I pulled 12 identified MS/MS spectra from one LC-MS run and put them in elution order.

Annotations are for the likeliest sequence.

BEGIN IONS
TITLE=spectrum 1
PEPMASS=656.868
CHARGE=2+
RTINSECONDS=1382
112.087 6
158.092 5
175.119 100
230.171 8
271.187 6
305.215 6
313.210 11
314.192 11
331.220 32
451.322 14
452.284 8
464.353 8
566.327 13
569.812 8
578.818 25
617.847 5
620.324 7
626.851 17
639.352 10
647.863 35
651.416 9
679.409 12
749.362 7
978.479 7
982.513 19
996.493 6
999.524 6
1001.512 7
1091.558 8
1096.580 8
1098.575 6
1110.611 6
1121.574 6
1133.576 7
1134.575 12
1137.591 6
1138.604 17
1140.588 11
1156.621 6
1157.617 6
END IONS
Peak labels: 175.119 -> y1 +R, 331.220 -> y2 +R, 452.284 -> b1 +(+304.21)-F, 566.327 -> b2 +N, 679.409 -> b3 +I, 982.513 -> b6 +STD, 569.812 -> b7^2 +R, 158.092 -> y1-NH3, 313.210 -> y2-H2O, 314.192 -> y2-NH3, 651.416 -> a3, 647.863 -> parent-H2O^2, 112.087 -> imm R-NH3, 305.215 -> intact tag
Peptide candidates:
* (+304.21)-FNISTDRR, 0.95
Mods: a TMTpro tag on the N-terminus
Explained intensity: 54%
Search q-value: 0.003
Neutral mass: 1311.721 Da
Stretches of unproven order: S4-D6

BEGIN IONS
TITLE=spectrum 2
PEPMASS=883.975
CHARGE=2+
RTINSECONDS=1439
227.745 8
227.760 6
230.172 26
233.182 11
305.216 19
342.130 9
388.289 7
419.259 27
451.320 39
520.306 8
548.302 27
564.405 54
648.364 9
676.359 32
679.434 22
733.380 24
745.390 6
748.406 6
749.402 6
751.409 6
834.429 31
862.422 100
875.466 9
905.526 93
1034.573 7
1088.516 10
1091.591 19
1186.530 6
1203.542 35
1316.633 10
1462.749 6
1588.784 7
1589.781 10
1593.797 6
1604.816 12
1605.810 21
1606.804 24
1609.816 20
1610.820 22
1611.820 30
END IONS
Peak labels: 451.320 -> y1 +K(+304.21), 564.405 -> y2 +L, 679.434 -> y3 +D, 905.526 -> y5 +PE, 1034.573 -> y6 +E, 1091.591 -> y7 +G, 419.259 -> b1 +(+304.21)-N, 548.302 -> b2 +E, 676.359 -> b3 +Q, 733.380 -> b4 +G, 862.422 -> b5 +E, 1088.516 -> b7 +PE, 1203.542 -> b8 +D, 1316.633 -> b9 +L, 1186.530 -> b8-NH3, 520.306 -> a2, 648.364 -> a3, 834.429 -> a5, 875.466 -> parent-NH3^2, 342.130 -> int. PED, 305.216 -> intact tag
Peptide candidates:
* (+304.21)-NEQGEPEDLK(+304.21), 0.99
Mods: a TMTpro tag on the N-terminus and a TMTpro tag on K10
Explained intensity: 71%
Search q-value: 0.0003
Neutral mass: 1765.935 Da
Stretches of unproven order: P6-E7

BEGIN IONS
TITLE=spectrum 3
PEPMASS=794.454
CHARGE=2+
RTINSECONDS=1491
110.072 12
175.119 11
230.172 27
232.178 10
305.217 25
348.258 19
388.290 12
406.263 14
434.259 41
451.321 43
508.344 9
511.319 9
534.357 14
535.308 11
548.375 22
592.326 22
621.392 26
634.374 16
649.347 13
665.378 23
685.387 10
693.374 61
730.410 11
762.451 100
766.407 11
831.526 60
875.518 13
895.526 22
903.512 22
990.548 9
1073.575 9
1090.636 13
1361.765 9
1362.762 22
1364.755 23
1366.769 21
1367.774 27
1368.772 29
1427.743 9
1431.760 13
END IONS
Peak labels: 451.321 -> y1 +K(+304.21), 685.387 -> y3 +SM(+15.99), 895.526 -> y5 +PI, 434.259 -> b1 +(+304.21)-E, 535.308 -> b2 +T, 592.326 -> b3 +G, 693.374 -> b4 +T, 903.512 -> b6 +PI, 990.548 -> b7 +S, 534.357 -> y2-CH4SO, 621.392 -> y3-CH4SO, 831.526 -> y5-CH4SO, 1073.575 -> b8-CH4SO, 406.263 -> a1, 665.378 -> a4, 875.518 -> a6, 762.451 -> parent-CH4SO^2, 305.217 -> intact tag
Peptide candidates:
* (+304.21)-ETGTPISM(+15.99)K(+304.21), 0.90
Mods: a TMTpro tag on the N-terminus, oxidation on M8 and a TMTpro tag on K9
Explained intensity: 60%
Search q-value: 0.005
Neutral mass: 1586.893 Da
Stretches of unproven order: P5-I6

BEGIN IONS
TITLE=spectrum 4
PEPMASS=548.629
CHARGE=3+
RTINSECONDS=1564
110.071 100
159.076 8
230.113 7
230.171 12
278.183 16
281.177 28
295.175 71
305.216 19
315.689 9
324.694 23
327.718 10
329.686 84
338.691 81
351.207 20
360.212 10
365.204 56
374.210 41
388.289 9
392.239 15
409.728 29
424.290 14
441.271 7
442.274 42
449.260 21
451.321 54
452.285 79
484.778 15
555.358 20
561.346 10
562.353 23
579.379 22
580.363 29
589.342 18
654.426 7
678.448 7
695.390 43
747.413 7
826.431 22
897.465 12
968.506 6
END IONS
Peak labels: 451.321 -> y1 +K(+304.21), 580.363 -> y2 +E, 695.390 -> y3 +D, 826.431 -> y4 +M, 897.465 -> y5 +A, 968.506 -> y6 +A, 452.285 -> b1 +(+304.21)-F, 589.342 -> b2 +H, 295.175 -> b2^2, 338.691 -> b3^2 +S, 747.413 -> b4 +A, 374.210 -> b4^2, 409.728 -> b5^2 +A, 562.353 -> y2-H2O, 329.686 -> b3-H2O^2, 365.204 -> b4-H2O^2, 424.290 -> a1, 561.346 -> a2, 159.076 -> int. SA, 230.113 -> int. SAA, 110.071 -> imm H, 305.216 -> intact tag
Peptide candidates:
* (+304.21)-FHSAAMDEK(+304.21), 0.99
Mods: a TMTpro tag on the N-terminus and a TMTpro tag on K9
Explained intensity: 73%
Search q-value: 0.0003
Neutral mass: 1642.865 Da
Stretches of unproven order: none

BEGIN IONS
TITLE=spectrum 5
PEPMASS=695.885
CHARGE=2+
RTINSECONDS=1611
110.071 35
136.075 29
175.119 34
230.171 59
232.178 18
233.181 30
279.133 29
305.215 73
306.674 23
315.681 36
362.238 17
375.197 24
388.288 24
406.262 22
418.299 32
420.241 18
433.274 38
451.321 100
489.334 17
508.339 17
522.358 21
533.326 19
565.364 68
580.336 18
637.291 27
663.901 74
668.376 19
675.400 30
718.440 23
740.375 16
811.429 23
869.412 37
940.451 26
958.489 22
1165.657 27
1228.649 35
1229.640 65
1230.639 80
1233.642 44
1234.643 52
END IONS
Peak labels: 451.321 -> y1 +K(+304.21), 522.358 -> y2 +A, 811.429 -> y4 +C(+57.02)E, 958.489 -> y5 +F, 362.238 -> b1 +(+304.21)-G, 433.274 -> b2 +A, 580.336 -> b3 +F, 740.375 -> b4 +C(+57.02), 869.412 -> b5 +E, 940.451 -> b6 +A, 305.215 -> intact tag
Peptide candidates:
* (+304.21)-GAFC(+57.02)EAK(+304.21), 0.99
Mods: a TMTpro tag on the N-terminus, carbamidomethylation on C4 and a TMTpro tag on K7
Explained intensity: 28%
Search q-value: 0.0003
Neutral mass: 1389.755 Da
Stretches of unproven order: none

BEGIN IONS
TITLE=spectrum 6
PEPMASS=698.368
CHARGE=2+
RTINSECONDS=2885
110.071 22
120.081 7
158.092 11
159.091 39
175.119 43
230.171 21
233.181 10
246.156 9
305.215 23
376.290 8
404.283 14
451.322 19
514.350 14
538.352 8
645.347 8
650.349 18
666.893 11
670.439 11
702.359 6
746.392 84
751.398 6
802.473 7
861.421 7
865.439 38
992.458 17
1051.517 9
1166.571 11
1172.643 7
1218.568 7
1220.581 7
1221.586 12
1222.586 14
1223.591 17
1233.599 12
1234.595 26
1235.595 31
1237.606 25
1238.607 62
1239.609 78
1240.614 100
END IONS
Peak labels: 175.119 -> y1 +R, 246.156 -> y2 +A, 645.347 -> y5 +NWV, 746.392 -> y6 +T, 861.421 -> y7 +D, 992.458 -> y8 +M, 404.283 -> b1 +(+304.21)-V, 650.349 -> b3 +MD, 751.398 -> b4 +T, 865.439 -> b5 +N, 1051.517 -> b6 +W, 158.092 -> y1-NH3, 376.290 -> a1, 159.091 -> imm W, 305.215 -> intact tag
Peptide candidates:
* (+304.21)-VMDTNWVAR, 0.90
Mods: a TMTpro tag on the N-terminus
Explained intensity: 38%
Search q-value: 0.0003
Neutral mass: 1394.721 Da
Stretches of unproven order: none

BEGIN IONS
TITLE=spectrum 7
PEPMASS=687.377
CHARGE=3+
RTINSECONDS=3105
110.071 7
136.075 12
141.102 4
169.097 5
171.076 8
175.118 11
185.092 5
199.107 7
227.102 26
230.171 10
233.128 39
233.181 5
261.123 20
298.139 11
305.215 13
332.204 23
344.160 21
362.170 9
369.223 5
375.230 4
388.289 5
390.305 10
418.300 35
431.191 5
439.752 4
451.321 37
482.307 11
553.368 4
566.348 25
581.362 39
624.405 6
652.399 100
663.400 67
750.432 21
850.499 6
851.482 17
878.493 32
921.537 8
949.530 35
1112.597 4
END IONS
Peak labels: 451.321 -> y1 +K(+304.21), 566.348 -> y2 +D, 663.400 -> y3 +P, 332.204 -> y3^2, 750.432 -> y4 +S, 851.482 -> y5 +T, 418.300 -> b1 +(+304.21)-I, 581.362 -> b2 +Y, 652.399 -> b3 +A, 878.493 -> b5 +PE, 949.530 -> b6 +A, 390.305 -> a1, 553.368 -> a2, 624.405 -> a3, 850.499 -> a5, 921.537 -> a6, 141.102 -> int. AP-CO, 169.097 -> int. AP, 185.092 -> int. SP, 199.107 -> int. PE-CO, 227.102 -> int. PE, 233.128 -> int. PY-CO, 261.123 -> int. PY, 298.139 -> int. APE, 344.160 -> int. PYT-H2O, 362.170 -> int. PYT, 136.075 -> imm Y, 305.215 -> intact tag
Peptide candidates:
* (+304.21)-IYAPEAPYTSPDK(+304.21), 0.99
Mods: a TMTpro tag on the N-terminus and a TMTpro tag on K13
Explained intensity: 89%
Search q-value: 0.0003
Neutral mass: 2059.109 Da
Stretches of unproven order: P4-E5, P7-Y8

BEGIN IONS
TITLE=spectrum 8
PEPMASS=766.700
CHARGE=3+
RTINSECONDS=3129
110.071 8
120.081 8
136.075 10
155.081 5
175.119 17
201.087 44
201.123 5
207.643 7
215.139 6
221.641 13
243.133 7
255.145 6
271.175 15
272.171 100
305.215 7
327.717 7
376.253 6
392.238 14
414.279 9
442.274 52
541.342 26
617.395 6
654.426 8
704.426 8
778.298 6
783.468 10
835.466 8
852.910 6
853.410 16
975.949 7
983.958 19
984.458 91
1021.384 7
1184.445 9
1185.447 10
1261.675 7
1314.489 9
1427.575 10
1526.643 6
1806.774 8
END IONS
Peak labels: 442.274 -> b1 +(+304.21)-H, 221.641 -> b1^2, 541.342 -> b2 +V, 271.175 -> b2^2, 654.426 -> b3 +L, 327.717 -> b3^2, 783.468 -> b4 +E, 392.238 -> b4^2, 852.910 -> b11^2, 983.958 -> b13^2 +FD, 201.087 -> y2-H2O, 414.279 -> a1, 110.071 -> imm H, 120.081 -> imm F, 136.075 -> imm Y, 305.215 -> intact tag
Peptide candidates:
* (+304.21)-HVLEYNEERDDFDLEA, 0.90
Mods: a TMTpro tag on the N-terminus
Explained intensity: 41%
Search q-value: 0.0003
Neutral mass: 2297.078 Da
Stretches of unproven order: Y5-D11, F12-D13, L14-A16

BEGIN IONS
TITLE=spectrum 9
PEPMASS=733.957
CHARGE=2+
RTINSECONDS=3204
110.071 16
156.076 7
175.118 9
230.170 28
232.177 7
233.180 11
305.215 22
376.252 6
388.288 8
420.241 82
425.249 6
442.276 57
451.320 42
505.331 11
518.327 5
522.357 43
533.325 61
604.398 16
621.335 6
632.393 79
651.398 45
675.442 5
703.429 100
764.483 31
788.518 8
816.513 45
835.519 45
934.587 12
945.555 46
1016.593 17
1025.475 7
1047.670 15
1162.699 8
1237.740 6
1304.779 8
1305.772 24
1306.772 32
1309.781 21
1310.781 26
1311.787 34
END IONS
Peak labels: 451.320 -> y1 +K(+304.21), 522.357 -> y2 +A, 651.398 -> y3 +E, 764.483 -> y4 +I, 835.519 -> y5 +A, 934.587 -> y6 +V, 1047.670 -> y7 +L, 420.241 -> b1 +(+304.21)-D, 533.325 -> b2 +L, 632.393 -> b3 +V, 703.429 -> b4 +A, 816.513 -> b5 +I, 945.555 -> b6 +E, 1016.593 -> b7 +A, 505.331 -> a2, 604.398 -> a3, 788.518 -> a5, 305.215 -> intact tag
Peptide candidates:
* (+304.21)-DLVAIEAK(+304.21), 0.99
Mods: a TMTpro tag on the N-terminus and a TMTpro tag on K8
Explained intensity: 68%
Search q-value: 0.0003
Neutral mass: 1465.899 Da
Stretches of unproven order: none

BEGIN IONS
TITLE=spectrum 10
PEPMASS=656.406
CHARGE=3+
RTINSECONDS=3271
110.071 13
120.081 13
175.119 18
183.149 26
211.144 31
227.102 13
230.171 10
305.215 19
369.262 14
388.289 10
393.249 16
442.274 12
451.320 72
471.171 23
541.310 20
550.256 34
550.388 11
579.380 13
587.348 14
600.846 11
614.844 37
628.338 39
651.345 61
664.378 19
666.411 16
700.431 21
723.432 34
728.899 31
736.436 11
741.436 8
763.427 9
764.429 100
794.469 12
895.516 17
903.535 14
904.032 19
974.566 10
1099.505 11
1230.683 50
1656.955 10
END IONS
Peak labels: 175.119 -> y1 +R, 1230.683 -> y11, 369.262 -> b1^2 +(+304.21)-K(+304.21), 741.436 -> b8^2, 305.215 -> intact tag
Peptide candidates:
* (+304.21)-K(+304.21)PMSLSTQVVLR, 0.90
Mods: a TMTpro tag on the N-terminus and a TMTpro tag on K1
Explained intensity: 12%
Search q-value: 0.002
Neutral mass: 1966.196 Da
Stretches of unproven order: P2-Q8, V9-L11
Likely co-fragmented peptide: (+304.21)-M(+15.99)AGAIPLVTAGSQK(+304.21) (3+, m/z 656.72): 451.320 -> y1, 579.380 -> y2, 651.345 -> b4, 666.411 -> y3, 723.432 -> y4, 764.429 -> b5, 794.469 -> y5, 895.516 -> y6, 974.566 -> b7

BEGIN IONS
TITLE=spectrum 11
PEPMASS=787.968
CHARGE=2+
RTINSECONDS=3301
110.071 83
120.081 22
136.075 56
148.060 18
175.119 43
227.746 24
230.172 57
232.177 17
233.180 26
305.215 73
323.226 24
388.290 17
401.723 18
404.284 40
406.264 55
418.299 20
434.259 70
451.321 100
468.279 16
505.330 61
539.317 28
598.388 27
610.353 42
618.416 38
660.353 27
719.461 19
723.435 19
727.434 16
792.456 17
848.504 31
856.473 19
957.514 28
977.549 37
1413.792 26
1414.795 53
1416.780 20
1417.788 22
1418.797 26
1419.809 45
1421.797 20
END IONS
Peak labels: 451.321 -> y1 +K(+304.21), 598.388 -> y2 +F, 727.434 -> y3 +E, 856.473 -> y4 +E, 957.514 -> y5 +T, 406.264 -> b1 +(+304.21)-T, 505.330 -> b2 +V, 618.416 -> b3 +I, 719.461 -> b4 +T, 848.504 -> b5 +E, 977.549 -> b6 +E, 120.081 -> imm F, 305.215 -> intact tag
Peptide candidates:
* (+304.21)-TVITEEFK(+304.21), 0.99
Mods: a TMTpro tag on the N-terminus and a TMTpro tag on K8
Explained intensity: 38%
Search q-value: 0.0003
Neutral mass: 1573.921 Da
Stretches of unproven order: none

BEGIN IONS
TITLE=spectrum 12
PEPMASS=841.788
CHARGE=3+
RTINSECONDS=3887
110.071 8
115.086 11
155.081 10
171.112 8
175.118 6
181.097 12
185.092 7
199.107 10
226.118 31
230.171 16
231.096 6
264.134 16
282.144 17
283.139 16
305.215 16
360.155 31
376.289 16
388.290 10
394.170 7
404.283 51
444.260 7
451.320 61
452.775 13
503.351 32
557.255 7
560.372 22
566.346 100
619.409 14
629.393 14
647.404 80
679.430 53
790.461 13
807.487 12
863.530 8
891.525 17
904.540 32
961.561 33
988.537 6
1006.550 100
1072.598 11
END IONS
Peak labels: 451.320 -> y1 +K(+304.21), 566.346 -> y2 +D, 679.430 -> y3 +I, 807.487 -> y4 +Q, 904.540 -> y5 +P, 452.775 -> y5^2, 961.561 -> y6 +G, 404.283 -> b1 +(+304.21)-V, 503.351 -> b2 +V, 560.372 -> b3 +G, 647.404 -> b4 +S, 891.525 -> b6 +PF, 1006.550 -> b7 +D, 790.461 -> y4-NH3, 444.260 -> y5-NH3^2, 1072.598 -> y7-NH3, 629.393 -> b4-H2O, 988.537 -> b7-H2O, 376.289 -> a1, 619.409 -> a4, 863.530 -> a6, 155.081 -> int. GP, 171.112 -> int. PT-CO, 181.097 -> int. PT-H2O, 185.092 -> int. SP, 199.107 -> int. PT, 226.118 -> int. PQ, 231.096 -> int. TE, 283.139 -> int. QGP, 360.155 -> int. PFD, 557.255 -> int. PTTEQ, 305.215 -> intact tag
Peptide candidates:
* (+304.21)-VVGSPFDPTTEQGPQIDK(+304.21), 0.99
Mods: a TMTpro tag on the N-terminus and a TMTpro tag on K18
Explained intensity: 90%
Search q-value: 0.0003
Neutral mass: 2522.342 Da
Stretches of unproven order: P5-F6, P8-Q12

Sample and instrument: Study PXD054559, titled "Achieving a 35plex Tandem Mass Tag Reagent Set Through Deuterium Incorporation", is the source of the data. The analysed material came from Homo sapiens. Sample conditions: material: cells. The proteins were cleaved with trypsin. Method used for fragmentation: HCD.